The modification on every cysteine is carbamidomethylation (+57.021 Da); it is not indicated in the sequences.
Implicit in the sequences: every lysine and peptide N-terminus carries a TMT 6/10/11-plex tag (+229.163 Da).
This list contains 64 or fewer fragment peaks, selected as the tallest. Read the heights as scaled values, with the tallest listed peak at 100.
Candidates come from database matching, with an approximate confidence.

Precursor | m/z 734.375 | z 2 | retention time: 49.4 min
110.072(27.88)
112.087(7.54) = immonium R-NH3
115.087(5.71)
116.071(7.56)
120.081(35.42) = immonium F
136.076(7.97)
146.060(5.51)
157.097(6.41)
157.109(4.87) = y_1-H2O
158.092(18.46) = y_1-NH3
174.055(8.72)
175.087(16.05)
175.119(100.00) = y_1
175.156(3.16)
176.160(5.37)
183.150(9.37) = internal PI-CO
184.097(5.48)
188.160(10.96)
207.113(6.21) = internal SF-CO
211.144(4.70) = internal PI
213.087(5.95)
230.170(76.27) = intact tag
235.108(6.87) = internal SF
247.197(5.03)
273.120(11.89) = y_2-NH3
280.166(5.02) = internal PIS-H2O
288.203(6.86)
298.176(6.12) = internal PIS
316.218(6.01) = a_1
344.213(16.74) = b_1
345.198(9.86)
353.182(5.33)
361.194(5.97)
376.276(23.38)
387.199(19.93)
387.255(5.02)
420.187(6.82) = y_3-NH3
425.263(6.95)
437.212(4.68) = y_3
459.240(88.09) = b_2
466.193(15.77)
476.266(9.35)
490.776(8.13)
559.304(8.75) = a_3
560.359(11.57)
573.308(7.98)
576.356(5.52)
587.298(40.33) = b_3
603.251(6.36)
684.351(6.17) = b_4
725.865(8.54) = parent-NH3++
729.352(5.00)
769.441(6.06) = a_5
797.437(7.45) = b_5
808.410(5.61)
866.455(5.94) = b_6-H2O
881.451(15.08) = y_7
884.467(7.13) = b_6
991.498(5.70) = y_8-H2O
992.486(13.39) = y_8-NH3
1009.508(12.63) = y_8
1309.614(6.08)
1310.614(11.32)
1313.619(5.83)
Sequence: NDQPISFFDR (very high, 99%)
Modifications: only the fixed ones
Formula: C63[13C]4H99N16[15N]O20
Calculated monoisotopic mass: 1466.7357 Da
Intensity explained: 65%
Bonds covered: 8 of 9
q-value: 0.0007
Protein match: Myomesin-3 (Myom3, A2ABU4)
Location: 1373-1382
Measured neutral mass: 1466.735 Da

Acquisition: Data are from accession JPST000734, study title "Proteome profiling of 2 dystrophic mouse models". Source species: Mus musculus. Conditions of this sample: strain: C57BL/6 background; material: tibialis anterior muscle; health: mixed: healthy and Duchenne muscular dystrophy models; time: 16 weeks of age; multiplexed genotypes: wild type, mdx, mdx52 (3 mice each); fraction: IEF fraction 19. Protease used: trypsin. Precursors were fragmented using HCD; instrument: Q Exactive.